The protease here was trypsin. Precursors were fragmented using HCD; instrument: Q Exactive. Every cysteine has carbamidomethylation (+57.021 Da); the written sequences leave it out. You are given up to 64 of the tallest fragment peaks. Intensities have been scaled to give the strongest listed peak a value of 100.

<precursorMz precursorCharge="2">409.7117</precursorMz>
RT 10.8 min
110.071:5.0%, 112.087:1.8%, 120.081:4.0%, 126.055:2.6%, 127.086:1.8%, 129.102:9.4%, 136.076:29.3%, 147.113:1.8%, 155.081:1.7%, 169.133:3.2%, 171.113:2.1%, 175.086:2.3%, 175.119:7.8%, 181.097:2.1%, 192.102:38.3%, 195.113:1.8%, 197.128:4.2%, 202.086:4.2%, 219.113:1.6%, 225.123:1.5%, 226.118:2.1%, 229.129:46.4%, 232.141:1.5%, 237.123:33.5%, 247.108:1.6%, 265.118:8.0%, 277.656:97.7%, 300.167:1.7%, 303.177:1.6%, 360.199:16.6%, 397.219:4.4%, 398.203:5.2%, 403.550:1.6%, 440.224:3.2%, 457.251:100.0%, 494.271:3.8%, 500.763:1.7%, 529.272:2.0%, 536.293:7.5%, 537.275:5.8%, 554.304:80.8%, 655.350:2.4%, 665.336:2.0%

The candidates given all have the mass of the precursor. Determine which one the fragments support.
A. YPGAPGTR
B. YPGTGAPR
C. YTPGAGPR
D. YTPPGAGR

Selected: D, YTPPGAGR.

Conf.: 0.99
Assigned peaks:
m/z 457.251: y5+
m/z 277.656: y6++
m/z 554.304: y6+
m/z 229.129: y5++
m/z 237.123: a2+
m/z 136.076: Imm-Y
m/z 360.199: y4+
m/z 265.118: b2+
m/z 175.119: y1+
m/z 537.275: y6-NH3+
m/z 440.224: y5-NH3+
m/z 655.350: y7+
m/z 226.118: int. PGA
m/z 195.113: int. PP
m/z 112.087: Imm-R-NH3
m/z 127.086: int. PG-CO
m/z 155.081: int. PG
m/z 247.108: b2-H2O+
m/z 303.177: y3+
m/z 232.141: y2+